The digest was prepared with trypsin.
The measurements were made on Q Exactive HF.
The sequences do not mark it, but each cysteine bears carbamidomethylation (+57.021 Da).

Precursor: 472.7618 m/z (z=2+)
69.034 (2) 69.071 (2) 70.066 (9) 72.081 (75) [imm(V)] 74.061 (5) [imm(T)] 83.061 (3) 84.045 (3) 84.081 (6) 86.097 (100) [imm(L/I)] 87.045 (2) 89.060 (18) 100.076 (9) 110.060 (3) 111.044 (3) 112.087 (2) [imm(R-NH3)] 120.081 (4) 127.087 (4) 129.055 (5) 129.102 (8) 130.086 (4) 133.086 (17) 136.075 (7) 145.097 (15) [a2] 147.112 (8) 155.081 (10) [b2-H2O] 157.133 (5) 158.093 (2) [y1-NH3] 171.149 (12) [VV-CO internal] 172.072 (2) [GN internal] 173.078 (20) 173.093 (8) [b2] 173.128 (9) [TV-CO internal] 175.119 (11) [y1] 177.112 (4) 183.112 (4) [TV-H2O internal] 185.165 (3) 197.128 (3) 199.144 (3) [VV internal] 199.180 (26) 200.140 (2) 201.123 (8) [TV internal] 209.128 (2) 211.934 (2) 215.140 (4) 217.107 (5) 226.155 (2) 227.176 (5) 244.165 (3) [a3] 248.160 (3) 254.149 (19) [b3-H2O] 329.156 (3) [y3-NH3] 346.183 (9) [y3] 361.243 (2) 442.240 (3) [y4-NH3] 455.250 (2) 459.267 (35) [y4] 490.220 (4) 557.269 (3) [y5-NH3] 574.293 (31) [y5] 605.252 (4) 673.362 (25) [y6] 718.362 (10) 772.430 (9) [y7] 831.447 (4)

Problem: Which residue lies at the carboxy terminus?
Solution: Arginine, written R.

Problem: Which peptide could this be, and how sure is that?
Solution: ATVVDLGNR
Certainty: 0.99

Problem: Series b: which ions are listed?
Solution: b2.

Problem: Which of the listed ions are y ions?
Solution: y1, y3, y4, y5, y6 and y7.

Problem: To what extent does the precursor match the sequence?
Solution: The error is +0.4 ppm relative to the theoretical m/z of 472.7616.